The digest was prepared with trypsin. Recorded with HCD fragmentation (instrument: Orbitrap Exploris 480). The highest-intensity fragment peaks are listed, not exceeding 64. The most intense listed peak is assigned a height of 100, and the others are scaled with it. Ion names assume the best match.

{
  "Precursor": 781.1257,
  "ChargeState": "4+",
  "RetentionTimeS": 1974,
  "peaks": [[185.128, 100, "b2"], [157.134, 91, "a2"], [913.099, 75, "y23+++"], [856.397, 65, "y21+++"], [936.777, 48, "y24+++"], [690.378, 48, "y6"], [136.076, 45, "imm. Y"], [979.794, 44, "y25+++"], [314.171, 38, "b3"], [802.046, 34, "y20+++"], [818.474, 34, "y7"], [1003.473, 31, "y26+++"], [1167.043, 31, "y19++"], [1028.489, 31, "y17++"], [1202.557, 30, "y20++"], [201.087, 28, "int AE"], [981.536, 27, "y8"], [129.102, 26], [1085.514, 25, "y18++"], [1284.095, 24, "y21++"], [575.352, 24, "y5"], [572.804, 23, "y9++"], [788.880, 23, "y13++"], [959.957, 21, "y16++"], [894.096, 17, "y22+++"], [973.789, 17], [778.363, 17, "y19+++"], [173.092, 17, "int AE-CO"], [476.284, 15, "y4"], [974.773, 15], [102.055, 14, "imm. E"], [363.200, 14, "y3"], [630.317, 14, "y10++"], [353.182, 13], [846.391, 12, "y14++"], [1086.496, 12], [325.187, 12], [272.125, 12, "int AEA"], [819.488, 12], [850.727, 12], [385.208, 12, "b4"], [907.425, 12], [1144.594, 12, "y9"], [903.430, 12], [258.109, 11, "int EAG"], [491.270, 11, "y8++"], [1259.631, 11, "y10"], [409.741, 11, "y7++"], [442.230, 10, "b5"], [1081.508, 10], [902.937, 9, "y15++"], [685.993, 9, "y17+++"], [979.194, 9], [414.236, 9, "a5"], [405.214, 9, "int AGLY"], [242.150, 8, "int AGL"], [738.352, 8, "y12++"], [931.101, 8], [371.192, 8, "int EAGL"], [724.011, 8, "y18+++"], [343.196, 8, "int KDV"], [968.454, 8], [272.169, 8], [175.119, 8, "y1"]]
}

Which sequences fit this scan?
LAEAGLYAYNHNLDTSEDYYKDVISTR, probability 99%